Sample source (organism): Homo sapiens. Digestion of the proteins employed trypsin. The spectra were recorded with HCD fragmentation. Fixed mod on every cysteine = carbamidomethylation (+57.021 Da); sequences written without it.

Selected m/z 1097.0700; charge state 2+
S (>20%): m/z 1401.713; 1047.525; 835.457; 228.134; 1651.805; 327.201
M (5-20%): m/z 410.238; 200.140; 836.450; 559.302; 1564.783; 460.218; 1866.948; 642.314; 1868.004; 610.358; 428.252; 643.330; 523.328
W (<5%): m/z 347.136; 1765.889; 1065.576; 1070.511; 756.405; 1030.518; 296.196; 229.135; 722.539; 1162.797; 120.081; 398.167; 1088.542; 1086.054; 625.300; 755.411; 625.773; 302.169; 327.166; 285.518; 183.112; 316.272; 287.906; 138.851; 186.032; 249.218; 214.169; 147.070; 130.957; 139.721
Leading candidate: NLVTISYPSGIPDGQLQAYR via the M+1 peak (90%)
Molecular formula: C98H154N26O31 | Theoretical neutral mass: 2191.1273 Da | Protein's organism: Homo sapiens | Observed mass: 2192.125 Da (M+1 peak) | Residues whose order the peaks leave open: N1-L2, P8-I11, P12-D13, G14-R20
Identified fragments: 200.140 a2, 228.134 b2, 327.201 b3, 398.167 PDGQ internal, 410.238 b4-H2O, 428.252 b4, 523.328 b5-H2O, 610.358 b6-H2O, 835.457 y7, 1047.525 y9, 1401.713 y13, 1564.783 y14, 1651.805 y15, 1765.889 b17-H2O